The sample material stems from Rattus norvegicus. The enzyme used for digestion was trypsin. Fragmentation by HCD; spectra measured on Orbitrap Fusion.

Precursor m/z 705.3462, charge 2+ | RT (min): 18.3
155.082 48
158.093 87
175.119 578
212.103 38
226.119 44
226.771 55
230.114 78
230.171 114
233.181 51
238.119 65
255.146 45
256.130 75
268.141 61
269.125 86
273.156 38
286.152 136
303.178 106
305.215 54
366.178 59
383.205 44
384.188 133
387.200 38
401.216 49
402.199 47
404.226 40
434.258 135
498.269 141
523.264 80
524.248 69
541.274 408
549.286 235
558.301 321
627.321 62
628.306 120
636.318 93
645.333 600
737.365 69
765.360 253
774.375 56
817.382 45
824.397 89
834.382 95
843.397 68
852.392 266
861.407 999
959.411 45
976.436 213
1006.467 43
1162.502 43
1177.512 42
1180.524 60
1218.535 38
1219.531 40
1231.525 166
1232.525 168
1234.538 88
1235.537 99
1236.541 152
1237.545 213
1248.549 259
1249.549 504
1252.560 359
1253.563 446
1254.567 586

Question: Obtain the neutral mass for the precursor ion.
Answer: First m/z − 1.00728, then × 2: 1408.678 Da.

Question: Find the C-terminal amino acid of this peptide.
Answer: Arginine, R.

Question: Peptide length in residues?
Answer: Residue count: 10.

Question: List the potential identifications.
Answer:
- [+304.2071]-EDSESPGTQR, 99%

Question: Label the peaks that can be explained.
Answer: 155.082 (int(PG)); 158.093 (y1-NH3); 175.119 (y1); 212.103 (int(TQ-H2O)); 230.114 (int(TQ)); 238.119 (int(PGT-H2O)); 256.130 (int(PGT)); 286.152 (y2-NH3); 303.178 (y2); 305.215 (tag ion); 384.188 (int(PGTQ)); 387.200 (y3-NH3); 404.226 (y3); 434.258 (b1); 541.274 (y5-NH3); 549.286 (b2); 558.301 (y5); 627.321 (y6-H2O); 628.306 (y6-NH3); 636.318 (b3); 645.333 (y6); 737.365 (a4); 765.360 (b4); 774.375 (y7); 824.397 (a5); 834.382 (b5-H2O); 843.397 (y8-H2O); 852.392 (b5); 861.407 (y8); 959.411 (y9-NH3); 976.436 (y9); 1006.467 (b7)

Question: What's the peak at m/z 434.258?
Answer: Peak at m/z 434.258, assigned b1: the first residue (E), charge 1+.